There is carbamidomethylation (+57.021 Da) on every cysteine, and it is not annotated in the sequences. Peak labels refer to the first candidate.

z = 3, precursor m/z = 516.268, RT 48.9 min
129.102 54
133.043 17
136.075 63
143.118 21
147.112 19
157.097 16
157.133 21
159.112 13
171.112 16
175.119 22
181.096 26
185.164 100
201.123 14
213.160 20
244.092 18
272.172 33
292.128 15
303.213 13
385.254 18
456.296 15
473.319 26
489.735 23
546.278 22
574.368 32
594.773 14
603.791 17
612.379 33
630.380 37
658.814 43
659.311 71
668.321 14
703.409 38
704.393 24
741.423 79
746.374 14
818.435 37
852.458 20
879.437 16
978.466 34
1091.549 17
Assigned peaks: 147.112 is y1 +K | 303.213 is y2 +R | 473.319 is y4 +GI | 574.368 is y5 +T | 703.409 is y6 +E | 818.435 is y7 +D | 978.466 is y8 +C | 489.735 is y8 2+ | 1091.549 is y9 +L | 546.278 is y9 2+ | 603.791 is y10 2+ +D | 213.160 is b2 +LV | 129.102 is y1-H2O | 456.296 is y4-NH3 | 658.814 is y11-H2O 2+ | 659.311 is y11-NH3 2+ | 185.164 is a2 | 143.118 is internal GI-CO | 171.112 is internal GI | 244.092 is internal QD | 133.043 is C(cam) immonium
Peptide call: LVQDLCDETGIRK (99%)
Mods: only the fixed ones
Elemental formula: C64H111N19O23S
Backbone bonds with an ion: 10 of 12
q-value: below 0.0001
Organism: Saccharomyces cerevisiae
Observed mass: 1545.782 Da
Residues whose order the peaks leave open: L1-V2, G10-I11

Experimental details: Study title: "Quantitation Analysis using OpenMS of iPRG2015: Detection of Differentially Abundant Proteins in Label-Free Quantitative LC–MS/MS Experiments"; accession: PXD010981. Organism: Saccharomyces cerevisiae. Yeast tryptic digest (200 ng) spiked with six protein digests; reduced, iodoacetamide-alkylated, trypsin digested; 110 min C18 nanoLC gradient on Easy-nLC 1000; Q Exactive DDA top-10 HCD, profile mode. Sample details: strain: S288c (ATCC 204508); material: tryptic digest of whole cells with spiked-in protein digests; spike-in mixture: sample 1. Protease used: trypsin. Spectra were recorded on Q Exactive using HCD fragmentation.